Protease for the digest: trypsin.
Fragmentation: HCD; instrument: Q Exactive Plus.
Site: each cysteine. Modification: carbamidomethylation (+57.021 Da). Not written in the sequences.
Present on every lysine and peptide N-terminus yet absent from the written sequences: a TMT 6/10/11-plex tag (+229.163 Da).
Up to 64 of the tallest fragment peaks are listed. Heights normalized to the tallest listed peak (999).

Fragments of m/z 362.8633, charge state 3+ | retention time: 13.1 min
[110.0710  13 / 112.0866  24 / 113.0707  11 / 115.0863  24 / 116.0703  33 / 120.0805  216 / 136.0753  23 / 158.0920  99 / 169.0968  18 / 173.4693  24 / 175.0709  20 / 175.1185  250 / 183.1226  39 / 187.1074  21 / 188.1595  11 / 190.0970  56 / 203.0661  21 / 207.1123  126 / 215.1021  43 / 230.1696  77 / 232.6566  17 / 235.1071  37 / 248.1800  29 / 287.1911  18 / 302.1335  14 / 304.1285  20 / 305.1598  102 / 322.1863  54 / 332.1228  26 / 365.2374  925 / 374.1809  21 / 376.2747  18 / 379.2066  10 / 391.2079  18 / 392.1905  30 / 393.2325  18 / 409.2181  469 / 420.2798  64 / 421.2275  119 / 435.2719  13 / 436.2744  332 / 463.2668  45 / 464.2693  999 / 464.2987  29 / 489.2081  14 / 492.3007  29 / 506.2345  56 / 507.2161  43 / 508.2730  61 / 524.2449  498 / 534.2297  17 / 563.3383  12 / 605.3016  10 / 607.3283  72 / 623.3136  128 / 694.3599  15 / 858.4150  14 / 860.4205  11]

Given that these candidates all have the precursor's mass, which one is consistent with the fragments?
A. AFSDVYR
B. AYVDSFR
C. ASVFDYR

AYVDSFR (B).

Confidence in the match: 0.95
Ions assigned:
112.09,imm R-NH3
120.08,imm F
136.08,imm Y
158.09,y1-NH3
175.07,int. DS-CO
175.12,y1
187.11,int. VD-CO
203.07,int. DS
207.11,int. SF-CO
215.10,int. VD
230.17,intact tag
235.11,int. SF
302.13,int. VDS
305.16,y2-NH3
322.19,y2
391.21,y3-H2O
392.19,y3-NH3
409.22,y3
436.27,a2
464.27,b2
506.23,y4-H2O
507.22,y4-NH3
524.24,y4
563.34,b3
605.30,y5-H2O
623.31,y5